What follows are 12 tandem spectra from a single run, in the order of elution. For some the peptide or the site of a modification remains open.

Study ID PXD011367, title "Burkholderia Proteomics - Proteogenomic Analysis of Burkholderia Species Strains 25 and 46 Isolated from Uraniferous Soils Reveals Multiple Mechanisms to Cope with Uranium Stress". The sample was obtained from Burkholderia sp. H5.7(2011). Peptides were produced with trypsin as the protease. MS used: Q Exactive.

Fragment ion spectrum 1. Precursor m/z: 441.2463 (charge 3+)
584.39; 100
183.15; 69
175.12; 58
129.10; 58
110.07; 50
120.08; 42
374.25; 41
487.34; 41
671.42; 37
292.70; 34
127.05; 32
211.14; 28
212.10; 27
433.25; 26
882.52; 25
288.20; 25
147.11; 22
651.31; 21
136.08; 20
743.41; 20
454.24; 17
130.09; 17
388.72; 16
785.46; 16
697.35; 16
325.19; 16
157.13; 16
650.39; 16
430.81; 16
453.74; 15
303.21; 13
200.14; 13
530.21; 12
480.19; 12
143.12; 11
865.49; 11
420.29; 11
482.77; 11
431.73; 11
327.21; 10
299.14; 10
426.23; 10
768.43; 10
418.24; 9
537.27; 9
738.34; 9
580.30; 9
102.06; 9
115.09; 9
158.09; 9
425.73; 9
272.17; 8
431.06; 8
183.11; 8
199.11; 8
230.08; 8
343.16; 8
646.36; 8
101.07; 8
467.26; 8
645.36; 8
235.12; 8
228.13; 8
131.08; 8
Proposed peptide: PLNDPNSPLAKR
Confidence: very strong
Other possibilities: n/a
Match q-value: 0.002
Fragment annotation:
584.39: y5
183.15: a2
175.12: y1
374.25: y3
487.34: y4
671.42: y6
292.70: y5++
211.14: b2
212.10: int PN
433.25: y8-NH3++
882.52: y8
651.31: b6
785.46: y7
325.19: b3
303.21: y2
200.14: int AK
865.49: y8-NH3
327.21: y6-H2O++
299.14: int PNS
768.43: y7-NH3
537.27: b5
738.34: b7
158.09: y1-NH3
230.08: int ND
343.16: int LND
228.13: int LN

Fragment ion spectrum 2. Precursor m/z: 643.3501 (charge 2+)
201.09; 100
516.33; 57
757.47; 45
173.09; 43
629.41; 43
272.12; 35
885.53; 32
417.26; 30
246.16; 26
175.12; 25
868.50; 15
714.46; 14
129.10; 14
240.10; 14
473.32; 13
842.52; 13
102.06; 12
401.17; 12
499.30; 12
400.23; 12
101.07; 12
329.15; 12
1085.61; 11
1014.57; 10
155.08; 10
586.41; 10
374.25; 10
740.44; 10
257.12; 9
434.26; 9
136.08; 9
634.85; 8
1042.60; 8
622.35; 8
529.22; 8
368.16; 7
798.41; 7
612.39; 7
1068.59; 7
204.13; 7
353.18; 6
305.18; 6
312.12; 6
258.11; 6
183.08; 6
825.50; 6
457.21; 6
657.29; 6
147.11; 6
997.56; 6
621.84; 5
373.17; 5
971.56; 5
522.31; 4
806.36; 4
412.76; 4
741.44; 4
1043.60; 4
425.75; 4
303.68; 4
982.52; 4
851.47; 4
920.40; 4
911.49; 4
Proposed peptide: AEAEQQIVK(carb)AR
Confidence: strong
Other possibilities: n/a
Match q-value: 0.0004
Fragment annotation:
201.09: b2
516.33: y4
757.47: y6
173.09: a2
629.41: y5
272.12: b3
885.53: y7
417.26: y3
246.16: y2
175.12: y1
868.50: y7-NH3
240.10: int EQ-H2O
102.06: imm(E)
401.17: b4
499.30: y4-NH3
400.23: y3-NH3
101.07: imm(Q)
329.15: int AEQ
1085.61: y9
1014.57: y8
740.44: y6-NH3
257.12: int QQ
529.22: b5
612.39: y5-NH3
1068.59: y9-NH3
258.11: int EQ
183.08: b2-H2O
457.21: int AEQQ
657.29: b6
373.17: a4

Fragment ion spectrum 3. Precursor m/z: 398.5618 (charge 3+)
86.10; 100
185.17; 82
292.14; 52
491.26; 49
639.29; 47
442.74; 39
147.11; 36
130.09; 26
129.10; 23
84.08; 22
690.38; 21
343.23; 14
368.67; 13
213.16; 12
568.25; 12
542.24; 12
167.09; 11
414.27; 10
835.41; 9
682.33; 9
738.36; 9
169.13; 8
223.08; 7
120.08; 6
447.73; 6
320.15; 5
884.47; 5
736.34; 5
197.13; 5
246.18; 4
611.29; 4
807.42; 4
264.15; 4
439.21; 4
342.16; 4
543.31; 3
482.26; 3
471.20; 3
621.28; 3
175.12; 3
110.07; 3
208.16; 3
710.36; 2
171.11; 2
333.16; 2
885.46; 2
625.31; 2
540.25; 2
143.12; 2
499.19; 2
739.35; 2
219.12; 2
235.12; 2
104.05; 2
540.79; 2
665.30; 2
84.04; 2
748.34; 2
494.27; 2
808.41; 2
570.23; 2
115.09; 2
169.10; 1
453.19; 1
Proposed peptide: LVPH(cam)FEAPVK
Confidence: moderate
Other possibilities: n/a
Fragment annotation:
86.10: imm(L/I)
185.17: a2
292.14: int PH(cam)
491.26: y8++
639.29: int PH(cam)FEA
442.74: y7++
147.11: y1
130.09: y1-NH3
129.10: y1-H2O
84.08: imm(K-NH3)
690.38: y6
343.23: y3
213.16: b2
568.25: int PH(cam)FE
542.24: int H(cam)FEA
414.27: y4
169.13: int VP-CO
120.08: imm(F)
884.47: y7
736.34: int PH(cam)FEAP
197.13: int VP
246.18: y2
264.15: int PH(cam)-CO
439.21: int PH(cam)F
342.16: int H(cam)F
543.31: y5
482.26: y8-H2O++
471.20: int H(cam)FE
110.07: imm(H)
540.79: y9++
84.04: imm(E-H2O)
169.10: int AP
453.19: int H(cam)FE-H2O

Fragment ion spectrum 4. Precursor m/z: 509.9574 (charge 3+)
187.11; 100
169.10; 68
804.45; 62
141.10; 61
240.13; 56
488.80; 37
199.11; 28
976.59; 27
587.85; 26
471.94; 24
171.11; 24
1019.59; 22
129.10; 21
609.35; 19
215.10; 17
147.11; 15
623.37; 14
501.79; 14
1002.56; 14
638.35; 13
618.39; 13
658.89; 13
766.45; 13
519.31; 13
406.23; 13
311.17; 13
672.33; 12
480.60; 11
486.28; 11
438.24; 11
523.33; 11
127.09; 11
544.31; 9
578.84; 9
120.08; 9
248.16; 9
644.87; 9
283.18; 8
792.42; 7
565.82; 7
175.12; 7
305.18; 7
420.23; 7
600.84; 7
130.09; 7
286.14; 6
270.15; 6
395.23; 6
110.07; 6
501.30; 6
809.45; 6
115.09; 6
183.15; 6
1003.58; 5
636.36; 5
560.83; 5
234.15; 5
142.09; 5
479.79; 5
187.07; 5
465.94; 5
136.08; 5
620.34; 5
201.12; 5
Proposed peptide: APAAPTPLK(carb)DKFTK
Confidence: weak
Other possibilities: n/a
Fragment annotation:
169.10: b2
141.10: a2
240.13: b3
1019.59: y8
129.10: y1-H2O
609.35: y10++
147.11: y1
501.79: y8-NH3++
1002.56: y8-NH3
638.35: y5
311.17: b4
486.28: y13+++
438.24: int PAAPT
523.33: y4
120.08: imm(F)
248.16: y2
644.87: y11++
283.18: a4
792.42: y6-NH3
600.84: y10-NH3++
130.09: y1-NH3
270.15: int APT
395.23: y3
501.30: y8-H2O++
809.45: y6
636.36: y11-NH3++
560.83: y9++
620.34: y5-H2O

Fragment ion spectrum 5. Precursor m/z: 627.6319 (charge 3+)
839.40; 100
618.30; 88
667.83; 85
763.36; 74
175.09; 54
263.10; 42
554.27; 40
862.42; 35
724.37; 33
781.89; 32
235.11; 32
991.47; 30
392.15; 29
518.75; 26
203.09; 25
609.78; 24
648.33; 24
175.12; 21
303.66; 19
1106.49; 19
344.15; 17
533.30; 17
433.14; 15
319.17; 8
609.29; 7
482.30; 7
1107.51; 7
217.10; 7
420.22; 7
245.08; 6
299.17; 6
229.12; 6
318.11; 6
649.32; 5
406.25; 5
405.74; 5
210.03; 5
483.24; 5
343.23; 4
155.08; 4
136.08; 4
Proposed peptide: AMDDLVQAAGGGSTSGMRR at M+1
Confidence: very strong
Other possibilities: n/a
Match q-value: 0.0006
Fragment annotation:
839.40: y17++
618.30: y13++
667.83: y14++
175.09: a2
554.27: y12++
724.37: y15++
781.89: y16++
518.75: y11++
203.09: b2
609.78: y13-NH3++
175.12: y1
303.66: y5++
344.15: int DDL
433.14: b4
609.29: y13-H2O++
299.17: int VQA
229.12: int DL
318.11: b3
483.24: y10++

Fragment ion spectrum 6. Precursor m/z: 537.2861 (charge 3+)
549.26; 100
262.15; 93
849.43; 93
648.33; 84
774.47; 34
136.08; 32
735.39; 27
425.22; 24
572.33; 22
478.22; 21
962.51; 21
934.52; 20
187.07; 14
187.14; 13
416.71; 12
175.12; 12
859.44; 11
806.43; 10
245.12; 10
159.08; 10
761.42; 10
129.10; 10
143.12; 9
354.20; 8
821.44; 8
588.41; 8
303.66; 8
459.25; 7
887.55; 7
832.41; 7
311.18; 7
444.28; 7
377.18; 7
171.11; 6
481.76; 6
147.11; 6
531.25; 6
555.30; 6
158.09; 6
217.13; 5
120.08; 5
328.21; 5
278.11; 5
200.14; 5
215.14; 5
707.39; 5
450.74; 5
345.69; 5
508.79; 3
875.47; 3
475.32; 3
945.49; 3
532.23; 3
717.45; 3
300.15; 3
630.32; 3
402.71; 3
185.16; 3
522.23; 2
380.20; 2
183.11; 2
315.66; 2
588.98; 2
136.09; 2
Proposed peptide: K(carb)RPFYNIVATDSR
Confidence: moderate
Other possibilities: (carb)-KRPFYNIVATDSR - very weak
Localization is not certain.
Fragment annotation for the leading candidate:
549.26: y5
262.15: y2
849.43: b6
648.33: y6
136.08: imm(Y)
735.39: b5
425.22: b6++
572.33: b4
478.22: y4
962.51: b7
934.52: a7
416.71: b6-NH3++
175.12: y1
245.12: y2-NH3
761.42: y7
143.12: int VA-CO
821.44: a6
832.41: b6-NH3
311.18: b2-NH3
377.18: y3
171.11: int VA
481.76: b7++
531.25: y5-H2O
555.30: b4-NH3
158.09: y1-NH3
120.08: imm(F)
328.21: b2
278.11: int YN
945.49: b7-NH3
532.23: y5-NH3
630.32: y6-H2O
315.66: y6-H2O++

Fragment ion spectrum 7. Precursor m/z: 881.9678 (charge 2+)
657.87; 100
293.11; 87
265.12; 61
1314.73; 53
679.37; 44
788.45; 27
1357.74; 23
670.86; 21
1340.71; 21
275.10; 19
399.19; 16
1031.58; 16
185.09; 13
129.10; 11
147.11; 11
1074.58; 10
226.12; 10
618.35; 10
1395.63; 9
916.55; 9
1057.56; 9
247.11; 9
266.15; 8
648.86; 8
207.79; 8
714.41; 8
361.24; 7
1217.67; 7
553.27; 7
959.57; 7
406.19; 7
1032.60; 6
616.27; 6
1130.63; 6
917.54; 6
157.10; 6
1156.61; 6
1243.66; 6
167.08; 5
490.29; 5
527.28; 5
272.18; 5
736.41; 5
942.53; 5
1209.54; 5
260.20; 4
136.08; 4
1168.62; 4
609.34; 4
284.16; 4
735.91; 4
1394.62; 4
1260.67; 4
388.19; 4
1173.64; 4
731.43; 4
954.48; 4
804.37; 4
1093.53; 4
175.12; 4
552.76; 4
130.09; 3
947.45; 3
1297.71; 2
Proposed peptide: EYIPSVDK(carb)GIQETLK
Confidence: strong
Other possibilities: n/a
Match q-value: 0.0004 | Source protein: Elongation factor G (fusA, A0A0J5VT33)
Fragment annotation:
293.11: b2
265.12: a2
679.37: y12++
788.45: y7
1357.74: y12
670.86: y12-NH3++
1340.71: y12-NH3
275.10: b2-H2O
399.19: int PSVD
185.09: int PS
129.10: y1-H2O
147.11: y1
1074.58: y9
618.35: y5
1057.56: y9-NH3
714.41: y6-NH3
361.24: y3
406.19: b3
157.10: int PS-CO
1156.61: y10-NH3
1243.66: y11-NH3
167.08: int PS-H2O
490.29: y4
736.41: y13++ isotope
942.53: y8-NH3
260.20: y2
136.08: imm(Y)
284.16: int PSV
735.91: y13++
1260.67: y11
388.19: b3-H2O
1173.64: y10
731.43: y6
804.37: b7
130.09: y1-NH3

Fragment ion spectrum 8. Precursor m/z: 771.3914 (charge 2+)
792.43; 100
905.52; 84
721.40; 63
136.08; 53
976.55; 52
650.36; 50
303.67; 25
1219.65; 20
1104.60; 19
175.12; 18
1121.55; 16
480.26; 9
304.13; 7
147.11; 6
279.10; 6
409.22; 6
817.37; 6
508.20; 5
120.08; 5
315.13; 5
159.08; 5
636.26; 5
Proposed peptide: GTYDQALAAGIAAYR at M+1
Confidence: very strong
Other possibilities: n/a
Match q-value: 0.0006
Fragment annotation:
792.43: y8
905.52: y9
721.40: y7
136.08: imm(Y)
976.55: y10
650.36: y6
1219.65: y12
1104.60: y11
175.12: y1
480.26: y4
304.13: b3-H2O
279.10: int YD
409.22: y3
508.20: int TYDQ
315.13: int DQA
159.08: b2
636.26: b6

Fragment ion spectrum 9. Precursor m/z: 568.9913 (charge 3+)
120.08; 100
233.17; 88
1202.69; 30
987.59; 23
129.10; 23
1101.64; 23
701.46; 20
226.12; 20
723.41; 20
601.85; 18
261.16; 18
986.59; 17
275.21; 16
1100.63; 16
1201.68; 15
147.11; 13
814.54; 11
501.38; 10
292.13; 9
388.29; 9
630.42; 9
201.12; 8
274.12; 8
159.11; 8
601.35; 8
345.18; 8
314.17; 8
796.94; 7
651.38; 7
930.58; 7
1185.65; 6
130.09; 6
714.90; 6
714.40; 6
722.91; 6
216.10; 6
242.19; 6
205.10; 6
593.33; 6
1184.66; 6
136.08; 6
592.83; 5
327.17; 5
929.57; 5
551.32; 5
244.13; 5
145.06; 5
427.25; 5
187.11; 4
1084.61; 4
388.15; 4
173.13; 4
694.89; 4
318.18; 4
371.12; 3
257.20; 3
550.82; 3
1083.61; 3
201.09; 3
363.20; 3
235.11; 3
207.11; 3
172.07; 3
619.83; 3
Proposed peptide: unknown

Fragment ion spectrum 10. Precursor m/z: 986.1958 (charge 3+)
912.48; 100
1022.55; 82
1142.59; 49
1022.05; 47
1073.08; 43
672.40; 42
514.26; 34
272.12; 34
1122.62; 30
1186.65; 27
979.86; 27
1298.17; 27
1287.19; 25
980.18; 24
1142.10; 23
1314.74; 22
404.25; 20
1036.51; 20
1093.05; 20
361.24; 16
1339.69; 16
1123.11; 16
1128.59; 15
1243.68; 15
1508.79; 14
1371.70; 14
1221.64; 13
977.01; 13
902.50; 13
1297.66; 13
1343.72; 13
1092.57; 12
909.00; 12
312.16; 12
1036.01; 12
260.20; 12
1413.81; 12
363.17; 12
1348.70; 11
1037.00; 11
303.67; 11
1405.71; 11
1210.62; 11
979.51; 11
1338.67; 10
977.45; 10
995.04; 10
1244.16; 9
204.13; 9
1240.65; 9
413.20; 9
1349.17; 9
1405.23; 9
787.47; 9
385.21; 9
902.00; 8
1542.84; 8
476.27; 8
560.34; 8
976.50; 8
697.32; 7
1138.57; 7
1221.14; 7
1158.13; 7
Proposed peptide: ERLDGLLDPEGRYEIGQEIVPVDTLK at M+2
Confidence: strong
Other possibilities: n/a
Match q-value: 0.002 | Source protein: Acetyl-coenzyme A carboxylase carboxyl transferase subunit beta (accD, A0A0J5WAE7)
Fragment annotation:
912.48: b8
1022.55: y18++ isotope
1022.05: y18++
672.40: y6
514.26: b4
1298.17: b23++ isotope
1036.51: b18++ isotope
361.24: y3
1297.66: b23++
1092.57: b19++
909.00: y16++
312.16: int PVD
1036.01: b18++
260.20: y2
979.51: parent-H2O+++
413.20: int PVDT
476.27: y4
1138.57: b10

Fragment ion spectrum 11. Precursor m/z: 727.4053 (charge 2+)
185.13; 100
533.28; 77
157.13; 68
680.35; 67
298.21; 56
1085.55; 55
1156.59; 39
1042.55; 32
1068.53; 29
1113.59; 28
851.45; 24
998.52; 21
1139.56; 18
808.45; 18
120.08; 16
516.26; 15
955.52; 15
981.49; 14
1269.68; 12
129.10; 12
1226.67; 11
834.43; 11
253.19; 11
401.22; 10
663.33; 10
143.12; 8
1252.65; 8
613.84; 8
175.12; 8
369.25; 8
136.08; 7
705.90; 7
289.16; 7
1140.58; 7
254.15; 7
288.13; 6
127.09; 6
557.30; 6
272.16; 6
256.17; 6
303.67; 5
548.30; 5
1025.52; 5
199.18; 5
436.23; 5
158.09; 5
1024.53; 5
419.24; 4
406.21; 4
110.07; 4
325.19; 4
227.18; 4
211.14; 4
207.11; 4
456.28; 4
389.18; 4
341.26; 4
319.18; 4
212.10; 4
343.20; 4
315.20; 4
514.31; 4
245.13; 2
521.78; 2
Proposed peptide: ALLASFK(carb)FPFRN
Confidence: strong
Other possibilities: n/a
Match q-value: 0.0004
Fragment annotation:
185.13: b2
533.28: y4
157.13: a2
680.35: y5
298.21: b3
1085.55: y8
1156.59: y9
1068.53: y8-NH3
851.45: y6
998.52: y7
1139.56: y9-NH3
120.08: imm(F)
516.26: y4-NH3
981.49: y7-NH3
1269.68: y10
834.43: y6-NH3
663.33: y5-NH3
1252.65: y10-NH3
369.25: b4
289.16: y2
254.15: int LAS-H2O
272.16: int LAS
548.30: int FPFR
199.18: int LL-CO
436.23: y3
406.21: int SFK(carb)
227.18: int LL
456.28: b5
341.26: a4
319.18: int FK(carb)
245.13: int FP

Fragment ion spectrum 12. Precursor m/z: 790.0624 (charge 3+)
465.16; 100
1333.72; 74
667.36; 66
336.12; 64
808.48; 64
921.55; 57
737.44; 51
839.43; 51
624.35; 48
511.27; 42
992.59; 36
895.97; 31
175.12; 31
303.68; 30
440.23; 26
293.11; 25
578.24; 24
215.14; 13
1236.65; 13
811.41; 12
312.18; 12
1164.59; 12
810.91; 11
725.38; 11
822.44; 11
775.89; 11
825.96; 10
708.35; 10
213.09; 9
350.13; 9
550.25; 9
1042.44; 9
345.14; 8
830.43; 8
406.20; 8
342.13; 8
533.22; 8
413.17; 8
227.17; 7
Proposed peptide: unknown